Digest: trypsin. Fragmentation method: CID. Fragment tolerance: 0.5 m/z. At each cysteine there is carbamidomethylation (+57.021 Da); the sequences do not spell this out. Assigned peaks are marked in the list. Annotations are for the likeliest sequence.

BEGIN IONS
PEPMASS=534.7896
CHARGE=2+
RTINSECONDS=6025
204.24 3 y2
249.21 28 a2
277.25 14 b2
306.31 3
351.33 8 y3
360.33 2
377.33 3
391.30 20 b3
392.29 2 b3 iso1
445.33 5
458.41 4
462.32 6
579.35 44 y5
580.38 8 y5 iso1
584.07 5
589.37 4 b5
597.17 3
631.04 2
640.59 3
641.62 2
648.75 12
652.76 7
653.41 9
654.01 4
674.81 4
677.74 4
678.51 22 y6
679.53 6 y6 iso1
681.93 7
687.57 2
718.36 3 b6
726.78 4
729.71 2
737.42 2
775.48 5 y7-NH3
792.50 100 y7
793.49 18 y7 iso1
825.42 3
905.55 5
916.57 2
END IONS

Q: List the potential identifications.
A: YLNVVEFGK
Confidence: confident, 99%
Competing matches: none close

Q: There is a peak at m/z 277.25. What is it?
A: The peak at m/z 277.25 belongs to b2, i.e. the first 2 residues (YL), charge 1+.

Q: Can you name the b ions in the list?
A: b2, b3, b5 and b6.